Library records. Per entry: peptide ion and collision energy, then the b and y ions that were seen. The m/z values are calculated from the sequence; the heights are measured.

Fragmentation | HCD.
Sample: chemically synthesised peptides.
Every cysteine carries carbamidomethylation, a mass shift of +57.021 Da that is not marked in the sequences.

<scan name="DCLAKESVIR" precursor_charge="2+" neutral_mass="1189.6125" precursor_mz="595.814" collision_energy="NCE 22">
<mz>175.12 276.06 389.15 458.28 460.19 474.30 538.30 603.35 717.32 731.44 802.48 915.56 1016.51</mz>
<I>15.2 24.6 27.8 19.5 20.7 10.8 100.0 31.7 7.1 36.9 44.1 15.0 11.1</I>
<ann>"y1" "b2" "b3" "y8²⁺" "b4" "y4" "y9²⁺" "y5" "b6" "y6" "y7" "y8" "b9"</ann>
</scan>

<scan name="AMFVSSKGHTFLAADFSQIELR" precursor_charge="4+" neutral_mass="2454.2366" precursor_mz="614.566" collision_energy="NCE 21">
<mz>175.12 203.08 265.67 288.20 329.70 350.15 373.21 417.25 446.75 449.22 521.93 530.33 570.95 599.96 642.65 658.39 689.35 724.87 745.42 782.38 855.92 899.44 963.46</mz>
<I>6.4 5.1 10.2 11.3 10.7 6.7 17.2 48.4 3.9 3.2 6.1 67.4 4.5 15.6 2.9 35.5 5.8 9.8 19.3 100.0 38.7 11.2 19.3</I>
<ann>"y1" "b2" "y4²⁺" "y2" "y5²⁺" "b3" "y6²⁺" "y3" "y7²⁺" "b4" "b15³⁺" "y4" "b16³⁺" "b17³⁺" "b18³⁺" "y5" "b13²⁺" "b14²⁺" "y6" "b15²⁺" "b16²⁺" "b17²⁺" "b18²⁺"</ann>
</scan>

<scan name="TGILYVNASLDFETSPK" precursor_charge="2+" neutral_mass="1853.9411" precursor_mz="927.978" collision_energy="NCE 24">
<mz>159.08 244.17 272.16 331.20 385.24 432.25 548.31 561.29 647.38 654.33 708.36 735.86 761.42 792.40 823.38 832.46 848.94 919.49 936.47 1023.50 1094.54 1208.58 1307.65 1470.71 1583.80</mz>
<I>1.8 13.5 44.3 7.9 24.3 5.5 25.7 3.6 22.0 3.9 10.4 4.9 5.7 12.0 23.6 11.0 2.9 13.4 21.3 49.6 32.7 100.0 72.4 54.3 7.4</I>
<ann>"b2" "y2" "b3" "y3" "b4" "y4" "b5" "y5" "b6" "y12²⁺" "y6" "y13²⁺" "b7" "y14²⁺" "y7" "b8" "y15²⁺" "b9" "y8" "y9" "y10" "y11" "y12" "y13" "y14"</ann>
</scan>

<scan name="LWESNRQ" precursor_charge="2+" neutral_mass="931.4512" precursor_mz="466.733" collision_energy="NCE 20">
<mz>147.08 300.17 303.18 317.15 393.70 410.19 417.22 429.21 504.25 516.25 633.30 786.39 819.37</mz>
<I>2.9 50.6 0.8 0.2 0.8 15.8 2.9 7.4 24.0 0.7 100.0 2.7 11.5</I>
<ann>"y1" "b2" "y2" "y5²⁺" "b6²⁺" "y6²⁺" "y3" "b3" "y4" "b4" "y5" "b6" "y6"</ann>
</scan>